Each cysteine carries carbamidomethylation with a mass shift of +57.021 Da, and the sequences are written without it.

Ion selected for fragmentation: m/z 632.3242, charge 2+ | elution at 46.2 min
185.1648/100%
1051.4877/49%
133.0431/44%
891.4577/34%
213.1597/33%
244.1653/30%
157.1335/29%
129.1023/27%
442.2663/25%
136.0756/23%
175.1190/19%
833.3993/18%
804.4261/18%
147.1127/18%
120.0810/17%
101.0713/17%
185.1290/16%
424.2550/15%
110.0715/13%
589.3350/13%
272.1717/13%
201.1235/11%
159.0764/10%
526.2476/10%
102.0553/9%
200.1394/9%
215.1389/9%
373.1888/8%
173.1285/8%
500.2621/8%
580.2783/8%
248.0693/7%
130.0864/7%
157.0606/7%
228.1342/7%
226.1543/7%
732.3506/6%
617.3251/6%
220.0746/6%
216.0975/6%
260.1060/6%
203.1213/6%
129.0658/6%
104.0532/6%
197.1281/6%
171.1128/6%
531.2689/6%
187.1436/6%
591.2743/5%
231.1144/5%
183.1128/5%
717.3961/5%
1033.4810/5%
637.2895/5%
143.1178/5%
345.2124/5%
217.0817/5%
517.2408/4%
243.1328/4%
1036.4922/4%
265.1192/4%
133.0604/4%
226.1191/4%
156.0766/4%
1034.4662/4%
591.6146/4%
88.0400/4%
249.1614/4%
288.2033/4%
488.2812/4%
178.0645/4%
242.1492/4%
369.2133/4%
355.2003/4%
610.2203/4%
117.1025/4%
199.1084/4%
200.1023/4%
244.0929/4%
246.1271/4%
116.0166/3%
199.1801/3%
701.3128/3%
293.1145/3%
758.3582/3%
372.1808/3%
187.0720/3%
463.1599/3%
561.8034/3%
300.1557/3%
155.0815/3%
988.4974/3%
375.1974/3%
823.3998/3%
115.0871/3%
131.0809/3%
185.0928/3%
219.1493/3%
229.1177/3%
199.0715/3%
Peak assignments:
mz,ion
147.11,y1 +K
244.17,y2 +P
345.21,y3 +T
442.27,y4 +P
589.34,y5 +F
717.40,y6 +Q
804.43,y7 +S
891.46,y8 +S
1051.49,y9 +C
526.25,y9++
213.16,b2 +LV
373.19,b3 +C
129.10,y1-H2O
130.09,y1-NH3
226.15,y2-H2O
424.26,y4-H2O
1033.48,y9-H2O
1034.47,y9-NH3
517.24,y9-H2O++
185.16,a2
171.11,PT-CO internal
199.11,PT internal
216.10,SQ internal
220.07,CS-CO internal
248.07,CS internal
260.11,VC internal
463.16,CSSQ internal
101.07,imm. Q
120.08,imm. F
133.04,imm. C(cam)
Interpretation: LVCSSQFPTPK
Probability: 99%
Modified residues: only the fixed ones; Calculated monoisotopic mass: 1262.6329 Da; Matched intensity: 55%; Protein match: Clathrin heavy chain (GL50803_00102108, A8B515); Position in protein: 1788-1798; Observed mass: 1262.634 Da; Residues the ladder does not order: L1-V2

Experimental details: Sample species: Giardia lamblia ATCC 50803. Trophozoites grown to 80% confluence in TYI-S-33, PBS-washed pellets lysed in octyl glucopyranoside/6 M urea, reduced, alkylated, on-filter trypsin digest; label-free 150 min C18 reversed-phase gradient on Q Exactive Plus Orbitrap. Recorded for this sample: material: trophozoite cells; medium: TYI-S-33; strain: WB-C6; genotype: parental, metronidazole sensitive. Proteins were cut into peptides with trypsin. For these measurements the instrument was Q Exactive Plus and fragmentation was done by HCD.